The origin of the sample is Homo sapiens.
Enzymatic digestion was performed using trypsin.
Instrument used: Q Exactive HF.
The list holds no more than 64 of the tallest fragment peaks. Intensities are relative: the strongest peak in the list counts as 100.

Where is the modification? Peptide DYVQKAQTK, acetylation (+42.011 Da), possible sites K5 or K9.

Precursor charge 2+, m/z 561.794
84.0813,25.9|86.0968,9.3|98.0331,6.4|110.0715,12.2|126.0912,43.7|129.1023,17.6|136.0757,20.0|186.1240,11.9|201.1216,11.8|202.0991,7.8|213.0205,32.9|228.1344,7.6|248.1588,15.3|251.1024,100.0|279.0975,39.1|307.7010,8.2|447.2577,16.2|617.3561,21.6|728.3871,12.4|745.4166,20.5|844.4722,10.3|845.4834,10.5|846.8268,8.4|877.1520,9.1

Placement on K5 fits y2+ at 248.1588 and y4+ at 447.2577; placement on K9 does not. Site = K5; peptide = DYVQK[Acetyl]AQTK.

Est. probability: 99%
Matched peaks:
- 84.0813: immonium K-NH3
- 126.0912: immonium K(ac)-NH3
- 129.1023: y1-H2O+
- 136.0757: immonium Y
- 228.1344: internal-VQ
- 248.1588: y2+
- 251.1024: a2+
- 279.0975: b2+
- 447.2577: y4+
- 617.3561: y5+
- 728.3871: y6-NH3+
- 745.4166: y6+
- 844.4722: y7+